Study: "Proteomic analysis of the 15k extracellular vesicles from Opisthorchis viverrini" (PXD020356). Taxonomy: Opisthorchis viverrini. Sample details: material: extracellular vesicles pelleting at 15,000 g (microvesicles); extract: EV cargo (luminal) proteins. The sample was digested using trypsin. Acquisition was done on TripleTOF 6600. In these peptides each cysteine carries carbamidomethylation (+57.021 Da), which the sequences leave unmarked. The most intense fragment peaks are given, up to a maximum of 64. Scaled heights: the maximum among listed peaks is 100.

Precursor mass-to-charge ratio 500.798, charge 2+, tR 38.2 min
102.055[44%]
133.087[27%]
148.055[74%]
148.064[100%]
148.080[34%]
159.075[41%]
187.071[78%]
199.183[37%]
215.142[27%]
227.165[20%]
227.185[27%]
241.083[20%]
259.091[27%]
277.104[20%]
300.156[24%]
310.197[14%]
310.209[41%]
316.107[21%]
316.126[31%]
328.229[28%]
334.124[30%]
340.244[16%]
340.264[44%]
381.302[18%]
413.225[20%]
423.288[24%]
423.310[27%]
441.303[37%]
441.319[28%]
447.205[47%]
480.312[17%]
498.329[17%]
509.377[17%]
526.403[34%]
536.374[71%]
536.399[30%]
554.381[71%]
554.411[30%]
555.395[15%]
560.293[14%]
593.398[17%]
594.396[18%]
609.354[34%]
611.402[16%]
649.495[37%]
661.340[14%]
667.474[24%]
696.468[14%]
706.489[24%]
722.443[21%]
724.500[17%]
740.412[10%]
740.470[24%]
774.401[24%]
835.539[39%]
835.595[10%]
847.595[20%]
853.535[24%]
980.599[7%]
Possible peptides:
1. LLLTLLGEE	confident
Mods: none
Monoisotopic mass: 999.5852 Da
Intensity explained: 35%
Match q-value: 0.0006
Observed mass: 999.581 Da
Order not shown by the fragments: none
Marked peaks:
102.055[44%] = Imm-E
133.087[27%] = n/a
148.055[74%] = n/a
148.064[100%] = n/a
148.080[34%] = n/a
159.075[41%] = n/a
187.071[78%] = n/a
199.183[37%] = a2
215.142[27%] = n/a
227.165[20%] = n/a
227.185[27%] = n/a
241.083[20%] = n/a
259.091[27%] = y2-H2O
277.104[20%] = y2
300.156[24%] = int LGE
310.197[14%] = n/a
310.209[41%] = n/a
316.107[21%] = n/a
316.126[31%] = n/a
328.229[28%] = n/a
334.124[30%] = y3
340.244[16%] = n/a
340.264[44%] = b3
381.302[18%] = n/a
413.225[20%] = n/a
423.288[24%] = n/a
423.310[27%] = n/a
441.303[37%] = b4
441.319[28%] = n/a
447.205[47%] = y4
480.312[17%] = n/a
498.329[17%] = n/a
509.377[17%] = n/a
526.403[34%] = n/a
536.374[71%] = b5-H2O
536.399[30%] = n/a
554.381[71%] = b5
554.411[30%] = n/a
555.395[15%] = n/a
560.293[14%] = y5
593.398[17%] = n/a
594.396[18%] = n/a
609.354[34%] = n/a
611.402[16%] = n/a
649.495[37%] = n/a
661.340[14%] = y6
667.474[24%] = b6
696.468[14%] = n/a
706.489[24%] = b7-H2O
722.443[21%] = n/a
724.500[17%] = b7
740.412[10%] = n/a
740.470[24%] = n/a
774.401[24%] = n/a
835.539[39%] = b8-H2O
835.595[10%] = n/a
847.595[20%] = n/a
853.535[24%] = b8
980.599[7%] = n/a